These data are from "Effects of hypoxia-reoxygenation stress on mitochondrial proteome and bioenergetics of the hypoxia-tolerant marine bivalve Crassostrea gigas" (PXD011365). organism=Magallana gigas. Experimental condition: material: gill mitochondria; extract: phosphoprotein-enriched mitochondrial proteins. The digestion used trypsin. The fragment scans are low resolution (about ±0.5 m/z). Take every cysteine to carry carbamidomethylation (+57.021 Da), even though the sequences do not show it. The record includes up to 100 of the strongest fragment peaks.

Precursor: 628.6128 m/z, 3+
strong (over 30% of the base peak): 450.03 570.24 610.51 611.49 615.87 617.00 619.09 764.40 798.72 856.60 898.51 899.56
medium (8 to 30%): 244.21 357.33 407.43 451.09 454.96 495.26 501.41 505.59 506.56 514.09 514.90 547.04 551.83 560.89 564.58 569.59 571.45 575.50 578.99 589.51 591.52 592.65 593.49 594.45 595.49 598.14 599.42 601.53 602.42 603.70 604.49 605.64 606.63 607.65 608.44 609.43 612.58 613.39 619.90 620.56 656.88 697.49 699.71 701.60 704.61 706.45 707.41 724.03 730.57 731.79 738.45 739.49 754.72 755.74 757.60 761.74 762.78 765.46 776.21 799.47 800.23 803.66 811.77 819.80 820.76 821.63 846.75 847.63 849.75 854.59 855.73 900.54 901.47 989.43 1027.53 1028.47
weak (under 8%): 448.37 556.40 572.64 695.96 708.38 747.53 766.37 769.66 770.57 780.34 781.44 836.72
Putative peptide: SAWQGDENTMGVNSYPK
Est. probability: 0.99
Elemental formula: C80H118N22O29S; Monoisotopic mass: 1882.8156 Da; Precursor mass error: +0.5 ppm; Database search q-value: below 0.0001; From protein: Amine oxidase domain-containing protein (A0A8W8NMS1); Species: Magallana gigas; Order not fixed by the main ion series: S1-W3, G5-D6, E7-T9, P16-K17
Peak identities:
mz,ion
244.21,y2
407.43,y3
448.37,y8++
495.26,b9++
560.89,b10++
589.51,b11++
608.44,y5
609.43,y5 isotope
620.56,y11++
695.96,b13++
706.45,y13++
739.49,b14++
764.40,y7
765.46,y7 isotope
770.57,y14++
989.43,b9